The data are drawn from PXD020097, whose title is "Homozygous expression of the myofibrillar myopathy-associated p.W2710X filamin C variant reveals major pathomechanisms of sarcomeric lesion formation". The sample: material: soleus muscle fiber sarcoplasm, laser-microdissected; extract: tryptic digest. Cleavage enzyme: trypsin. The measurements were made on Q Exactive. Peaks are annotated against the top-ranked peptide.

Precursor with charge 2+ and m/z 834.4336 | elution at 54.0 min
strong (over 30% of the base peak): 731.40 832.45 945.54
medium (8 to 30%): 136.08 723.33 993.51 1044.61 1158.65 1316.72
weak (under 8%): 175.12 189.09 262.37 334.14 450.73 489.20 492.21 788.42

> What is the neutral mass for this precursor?
Result 1666.853 Da; calc: (m/z − 1.00728) × 2.

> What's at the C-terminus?
R = arginine.

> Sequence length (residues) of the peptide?
A total of 16 residues.

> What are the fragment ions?
175.12 y1
731.40 y7
832.45 y8
945.54 y9
1044.61 y10
1158.65 y11
1316.72 y13
189.09 b2
723.33 b7
334.14 b3-H2O
492.21 b5-H2O
136.08 imm(Y)

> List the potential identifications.
STYSANVLTPSATVTR - 99%

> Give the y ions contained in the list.
y1, y7, y8, y9, y10, y11 and y13.